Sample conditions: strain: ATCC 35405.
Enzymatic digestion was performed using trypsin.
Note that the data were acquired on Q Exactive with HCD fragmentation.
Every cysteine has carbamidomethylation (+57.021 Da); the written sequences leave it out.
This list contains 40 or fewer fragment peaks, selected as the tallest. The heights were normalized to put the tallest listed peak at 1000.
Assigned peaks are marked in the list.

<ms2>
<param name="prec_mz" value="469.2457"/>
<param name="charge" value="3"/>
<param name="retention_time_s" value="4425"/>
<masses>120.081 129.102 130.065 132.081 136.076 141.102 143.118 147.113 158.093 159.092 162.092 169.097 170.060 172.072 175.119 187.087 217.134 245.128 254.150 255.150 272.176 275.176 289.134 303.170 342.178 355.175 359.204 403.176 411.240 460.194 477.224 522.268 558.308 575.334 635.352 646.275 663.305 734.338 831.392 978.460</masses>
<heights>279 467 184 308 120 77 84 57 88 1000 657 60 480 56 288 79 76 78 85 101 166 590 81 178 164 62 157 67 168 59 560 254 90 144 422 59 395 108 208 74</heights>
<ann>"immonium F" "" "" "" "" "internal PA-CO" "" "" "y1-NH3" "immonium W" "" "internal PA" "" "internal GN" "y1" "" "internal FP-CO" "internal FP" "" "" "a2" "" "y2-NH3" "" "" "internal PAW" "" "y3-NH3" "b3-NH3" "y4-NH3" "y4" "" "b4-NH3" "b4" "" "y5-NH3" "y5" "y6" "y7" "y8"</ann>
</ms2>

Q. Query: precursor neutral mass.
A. Subtract 1.00728 from the m/z and multiply the result by 3: 1404.715 Da.

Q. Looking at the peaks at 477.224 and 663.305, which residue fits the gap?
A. A difference of 186.081 is observed; it matches tryptophan (W), residue mass 186.079.

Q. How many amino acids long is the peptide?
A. It has 11 residues.

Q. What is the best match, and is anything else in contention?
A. WIKFPAWGNMR
Confidence: 0.99